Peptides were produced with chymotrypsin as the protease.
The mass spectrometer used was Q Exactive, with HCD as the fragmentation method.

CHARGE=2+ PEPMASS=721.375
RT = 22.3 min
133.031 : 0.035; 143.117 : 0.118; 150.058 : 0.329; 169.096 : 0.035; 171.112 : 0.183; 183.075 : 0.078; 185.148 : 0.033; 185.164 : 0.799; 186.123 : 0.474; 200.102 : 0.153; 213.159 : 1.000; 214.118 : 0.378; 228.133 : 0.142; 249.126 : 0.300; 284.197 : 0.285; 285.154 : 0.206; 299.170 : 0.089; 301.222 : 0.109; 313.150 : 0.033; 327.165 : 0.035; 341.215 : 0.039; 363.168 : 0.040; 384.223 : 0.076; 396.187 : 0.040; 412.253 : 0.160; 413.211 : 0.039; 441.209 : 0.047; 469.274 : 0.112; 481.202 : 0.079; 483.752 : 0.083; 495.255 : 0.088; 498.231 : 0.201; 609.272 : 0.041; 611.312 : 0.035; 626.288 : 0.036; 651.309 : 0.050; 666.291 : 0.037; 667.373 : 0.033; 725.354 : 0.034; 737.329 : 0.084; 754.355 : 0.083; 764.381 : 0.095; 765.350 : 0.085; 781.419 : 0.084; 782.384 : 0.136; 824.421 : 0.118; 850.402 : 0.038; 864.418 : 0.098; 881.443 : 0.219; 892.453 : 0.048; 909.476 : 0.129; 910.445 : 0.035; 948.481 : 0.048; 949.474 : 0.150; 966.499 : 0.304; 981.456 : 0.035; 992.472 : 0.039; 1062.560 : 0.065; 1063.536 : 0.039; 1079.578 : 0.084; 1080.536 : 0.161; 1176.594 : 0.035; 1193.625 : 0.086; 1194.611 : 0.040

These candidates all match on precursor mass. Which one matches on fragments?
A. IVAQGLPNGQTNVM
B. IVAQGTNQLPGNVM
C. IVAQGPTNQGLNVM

Candidate C, IVAQGPTNQGLNVM. Looking at matched b and y ions, we get 9 for A, 9 for B and 13 for C.

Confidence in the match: 0.99
Ion assignments:
- internal VA-CO, 143.12
- y1, 150.06
- internal VA, 171.11
- a2, 185.16
- internal NV-CO, 186.12
- internal AQ, 200.10
- b2, 213.16
- internal NV, 214.12
- internal LN, 228.13
- y2, 249.13
- b3, 284.20
- internal GLN, 285.15
- internal VAQ, 299.17
- internal PTN, 313.15
- y3, 363.17
- internal GLNV, 384.22
- b4, 412.25
- internal NQGL, 413.21
- internal PTNQ, 441.21
- b5, 469.27
- internal PTNQG, 498.23
- internal PTNQGL, 611.31
- b7, 667.37
- b8-NH3, 764.38
- b8, 781.42
- b9-NH3, 892.45
- b9, 909.48
- b10-H2O, 948.48
- b10-NH3, 949.47
- b10, 966.50
- b11-NH3, 1062.56
- b11, 1079.58
- b12-NH3, 1176.59
- b12, 1193.63